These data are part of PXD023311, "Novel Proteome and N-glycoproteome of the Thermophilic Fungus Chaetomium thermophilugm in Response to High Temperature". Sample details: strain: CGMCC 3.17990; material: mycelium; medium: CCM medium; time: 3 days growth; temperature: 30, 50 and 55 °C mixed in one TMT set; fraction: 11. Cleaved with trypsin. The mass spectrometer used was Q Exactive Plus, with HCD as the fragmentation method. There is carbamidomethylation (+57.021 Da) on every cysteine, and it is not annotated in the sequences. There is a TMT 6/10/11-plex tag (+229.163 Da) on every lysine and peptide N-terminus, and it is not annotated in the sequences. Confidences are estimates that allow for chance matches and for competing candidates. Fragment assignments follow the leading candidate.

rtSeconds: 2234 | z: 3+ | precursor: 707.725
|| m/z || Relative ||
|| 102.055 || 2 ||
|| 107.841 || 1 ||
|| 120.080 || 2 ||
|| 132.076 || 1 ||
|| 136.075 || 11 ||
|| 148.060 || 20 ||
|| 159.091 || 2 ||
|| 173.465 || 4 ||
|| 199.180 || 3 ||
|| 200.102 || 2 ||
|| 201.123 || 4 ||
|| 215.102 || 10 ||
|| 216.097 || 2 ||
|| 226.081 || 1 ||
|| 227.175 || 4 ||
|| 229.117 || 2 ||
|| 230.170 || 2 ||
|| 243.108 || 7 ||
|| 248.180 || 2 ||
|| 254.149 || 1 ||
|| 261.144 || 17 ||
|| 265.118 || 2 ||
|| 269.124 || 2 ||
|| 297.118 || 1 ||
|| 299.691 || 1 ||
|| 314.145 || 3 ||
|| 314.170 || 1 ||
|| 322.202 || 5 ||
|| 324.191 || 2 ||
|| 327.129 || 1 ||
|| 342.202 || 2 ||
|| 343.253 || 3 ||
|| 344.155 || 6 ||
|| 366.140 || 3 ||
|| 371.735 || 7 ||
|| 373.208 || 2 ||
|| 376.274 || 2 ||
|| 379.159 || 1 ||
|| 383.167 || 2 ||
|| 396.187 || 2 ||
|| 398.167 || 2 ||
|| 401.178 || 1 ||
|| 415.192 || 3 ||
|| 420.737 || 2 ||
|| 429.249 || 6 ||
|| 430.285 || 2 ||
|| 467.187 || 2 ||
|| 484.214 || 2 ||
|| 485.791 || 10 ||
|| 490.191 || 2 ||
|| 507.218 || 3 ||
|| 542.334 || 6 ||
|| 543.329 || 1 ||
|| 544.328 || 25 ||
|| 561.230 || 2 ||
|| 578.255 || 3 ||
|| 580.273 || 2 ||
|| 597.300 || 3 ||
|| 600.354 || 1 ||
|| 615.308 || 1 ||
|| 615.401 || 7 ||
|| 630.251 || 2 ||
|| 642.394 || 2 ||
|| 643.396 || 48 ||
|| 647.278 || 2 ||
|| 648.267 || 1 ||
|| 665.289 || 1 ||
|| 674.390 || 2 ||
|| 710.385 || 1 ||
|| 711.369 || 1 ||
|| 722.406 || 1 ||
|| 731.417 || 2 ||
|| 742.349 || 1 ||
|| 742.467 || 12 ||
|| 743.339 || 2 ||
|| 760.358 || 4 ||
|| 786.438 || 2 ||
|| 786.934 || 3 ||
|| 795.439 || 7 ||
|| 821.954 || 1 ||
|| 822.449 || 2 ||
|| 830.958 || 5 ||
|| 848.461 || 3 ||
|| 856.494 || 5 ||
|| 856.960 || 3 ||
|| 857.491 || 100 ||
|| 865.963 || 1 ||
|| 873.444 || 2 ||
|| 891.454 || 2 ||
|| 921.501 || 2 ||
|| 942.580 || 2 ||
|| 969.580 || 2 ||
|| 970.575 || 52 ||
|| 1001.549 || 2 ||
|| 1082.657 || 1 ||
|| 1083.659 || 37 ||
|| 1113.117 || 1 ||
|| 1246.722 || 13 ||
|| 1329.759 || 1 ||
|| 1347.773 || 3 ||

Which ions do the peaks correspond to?
- 102.06: imm(E)
- 136.08: imm(Y)
- 148.06: y1
- 199.18: int. LL-CO
- 200.10: int. QA
- 201.12: int. SL
- 215.10: int. VD
- 216.10: int. TN
- 227.18: int. LL
- 229.12: int. DL
- 230.17: whole tag
- 243.11: int. NQ
- 261.14: y2
- 265.12: int. YT
- 314.15: int. NQA
- 314.17: int. VVD
- 342.20: int. DLL
- 343.25: b1
- 344.16: int. TNQ
- 379.16: int. YTN
- 401.18: int. NQAS
- 415.19: int. TNQA
- 430.29: b2
- 507.22: int. YTNQ
- 544.33: b3
- 615.40: a4
- 643.40: b4
- 742.47: b5
- 857.49: b6
- 942.58: a7
- 970.58: b7
- 1083.66: b8
- 1246.72: b9
- 1329.76: b10-H2O
- 1347.77: b10

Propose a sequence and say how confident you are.
1. LSNVVDLLYTNQASLLE: secure, 99%